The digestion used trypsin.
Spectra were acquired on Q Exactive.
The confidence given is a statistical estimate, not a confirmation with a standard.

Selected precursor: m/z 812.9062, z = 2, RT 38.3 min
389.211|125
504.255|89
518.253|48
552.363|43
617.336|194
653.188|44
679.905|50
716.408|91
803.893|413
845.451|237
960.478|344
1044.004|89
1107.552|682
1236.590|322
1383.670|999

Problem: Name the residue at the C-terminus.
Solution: The residue is arginine (R).

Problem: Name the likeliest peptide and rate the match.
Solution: {"QLFEFDEVLNSQR": "very strong, 99%"}

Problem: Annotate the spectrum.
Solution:
- y4+, 504.26
- b4+, 518.25
- y5+, 617.34
- y6+, 716.41
- prec-H2O++, 803.89
- y7+, 845.45
- y8+, 960.48
- y9+, 1107.55
- y10+, 1236.59
- y11+, 1383.67